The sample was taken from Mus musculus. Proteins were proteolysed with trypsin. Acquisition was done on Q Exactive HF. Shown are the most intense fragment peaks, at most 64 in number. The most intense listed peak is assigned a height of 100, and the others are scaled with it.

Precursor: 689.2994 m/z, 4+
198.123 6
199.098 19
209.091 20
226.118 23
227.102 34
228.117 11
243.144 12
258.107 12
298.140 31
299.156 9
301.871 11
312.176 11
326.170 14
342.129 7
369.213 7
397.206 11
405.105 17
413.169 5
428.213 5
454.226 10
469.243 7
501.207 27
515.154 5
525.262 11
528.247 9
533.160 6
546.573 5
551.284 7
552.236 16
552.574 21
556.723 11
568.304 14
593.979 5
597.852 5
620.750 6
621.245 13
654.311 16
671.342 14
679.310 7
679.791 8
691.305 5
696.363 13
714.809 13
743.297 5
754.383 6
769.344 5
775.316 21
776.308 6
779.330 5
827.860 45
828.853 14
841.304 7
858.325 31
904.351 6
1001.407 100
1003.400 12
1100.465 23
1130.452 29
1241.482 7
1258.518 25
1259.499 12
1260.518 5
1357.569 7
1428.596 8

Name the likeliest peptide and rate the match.
NKPEVQC[Carbamidomethyl]EDPEAVQEPESC[Carbamidomethyl]SEHR, confident

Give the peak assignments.
m/z 209.09: int(PE-H2O)
m/z 226.12: b2-NH3
m/z 227.10: int(PE)
m/z 243.14: b2
m/z 258.11: int(QE)
m/z 298.14: int(PEA)
m/z 312.18: y2
m/z 326.17: int(PEV)
m/z 342.13: int(EDP)
m/z 397.21: int(PEAV)
m/z 405.11: int(C[Carbamidomethyl]ED)
m/z 428.21: int(EAVQ)
m/z 454.23: int(PEVQ)
m/z 469.24: b4
m/z 501.21: y8++
m/z 525.26: int(PEAVQ)
m/z 528.25: y4
m/z 533.16: int(QC[Carbamidomethyl]ED)
m/z 551.28: b5-NH3
m/z 552.24: y14+++
m/z 552.57: y14+++ M+1
m/z 556.72: y9-H2O++
m/z 568.30: b5
m/z 620.75: y10-H2O++
m/z 621.25: y10-NH3++
m/z 654.31: int(PEAVQE)
m/z 696.36: b6
m/z 714.81: y12++
m/z 743.30: int(PEVQC[Carbamidomethyl]E)
m/z 775.32: y6
m/z 779.33: y13++
m/z 827.86: y14++
m/z 904.35: y7
m/z 1001.41: y8
m/z 1100.47: b9
m/z 1130.45: y9
m/z 1241.48: y10-NH3
m/z 1258.52: y10
m/z 1357.57: y11
m/z 1428.60: y12

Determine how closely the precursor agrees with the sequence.
We calculate m/z 689.2987, so the error is +1.0 ppm.

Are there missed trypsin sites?
Missed cleavages: none.

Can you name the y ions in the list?
y2, y4, y6, y7, y8, y9, y10, y11, y12, y13 and y14.